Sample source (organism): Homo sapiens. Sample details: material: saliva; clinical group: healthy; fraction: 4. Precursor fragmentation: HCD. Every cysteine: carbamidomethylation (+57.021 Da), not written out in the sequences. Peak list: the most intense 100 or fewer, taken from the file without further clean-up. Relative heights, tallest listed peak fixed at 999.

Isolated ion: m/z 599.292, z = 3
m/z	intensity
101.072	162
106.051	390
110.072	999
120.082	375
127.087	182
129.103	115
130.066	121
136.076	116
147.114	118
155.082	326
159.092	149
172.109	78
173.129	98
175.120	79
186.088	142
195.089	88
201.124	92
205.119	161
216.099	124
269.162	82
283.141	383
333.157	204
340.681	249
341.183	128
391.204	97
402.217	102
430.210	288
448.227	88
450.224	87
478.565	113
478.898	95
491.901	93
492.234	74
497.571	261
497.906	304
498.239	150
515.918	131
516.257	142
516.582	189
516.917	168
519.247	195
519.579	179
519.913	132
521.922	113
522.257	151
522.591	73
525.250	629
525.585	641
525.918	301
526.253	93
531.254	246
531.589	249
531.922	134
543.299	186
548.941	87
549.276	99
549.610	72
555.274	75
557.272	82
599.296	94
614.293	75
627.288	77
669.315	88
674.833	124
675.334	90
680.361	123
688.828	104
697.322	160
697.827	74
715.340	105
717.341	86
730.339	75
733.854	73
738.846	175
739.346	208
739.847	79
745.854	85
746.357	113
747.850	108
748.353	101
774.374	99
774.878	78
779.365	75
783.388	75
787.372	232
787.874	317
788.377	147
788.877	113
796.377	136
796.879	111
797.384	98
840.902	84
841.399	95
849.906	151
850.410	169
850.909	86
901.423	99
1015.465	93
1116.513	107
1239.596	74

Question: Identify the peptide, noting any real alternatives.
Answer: PGQFIHTNWTGHGGTVS (confidence 99%)

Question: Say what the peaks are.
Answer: 106.051 [y1]; 205.119 [y2]; 557.272 [y6]; 614.293 [y7]; 715.340 [y8]; 901.423 [y9]; 1015.465 [y10]; 1116.513 [y11]; 627.288 [y12 2+]; 849.906 [y16 2+]; 155.082 [b2]; 283.141 [b3]; 430.210 [b4]; 543.299 [b5]; 680.361 [b6]; 340.681 [b6 2+]; 391.204 [b7 2+]; 448.227 [b8 2+]; 1239.596 [b11]; 688.828 [b12 2+]; 717.341 [b13 2+]; 745.854 [b14 2+]; 796.377 [b15 2+]; 674.833 [y13-H2O 2+]; 840.902 [y16-H2O 2+]; 841.399 [y16-NH3 2+]; 787.372 [b15-H2O 2+]; 127.087 [a2]; 402.217 [a4]; 173.129 [int(TV-CO)]; 186.088 [int(GQ)]; 195.089 [int(GH)]; 201.124 [int(TV)]; 216.099 [int(TN)]; 333.157 [int(GQF)]; 101.072 [Q immonium]; 110.072 [H immonium]; 120.082 [F immonium]; 159.092 [W immonium]; 341.183 [b6 2+ 13C]; 675.334 [y13-H2O 2+ 13C]; 746.357 [b14 2+ 13C]; 787.874 [b15-H2O 2+ 13C]; 788.377 [b15-H2O 2+ 13C2]; 788.877 [b15-H2O 2+ 13C3]; 796.879 [b15 2+ 13C]; 797.384 [b15 2+ 13C2]; 850.410 [y16 2+ 13C]; 850.909 [y16 2+ 13C2]

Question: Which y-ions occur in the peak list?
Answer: y1, y2, y6, y7, y8, y9, y10, y11, y12 and y16.

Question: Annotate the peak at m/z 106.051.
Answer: The m/z 106.051 peak is y1, meaning the last residue (S), charge 1+.

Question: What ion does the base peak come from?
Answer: m/z 110.072 corresponds to H immonium, i.e. the immonium ion of histidine.

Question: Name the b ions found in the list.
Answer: b2, b3, b4, b5, b6, b7, b8, b11, b12, b13, b14 and b15.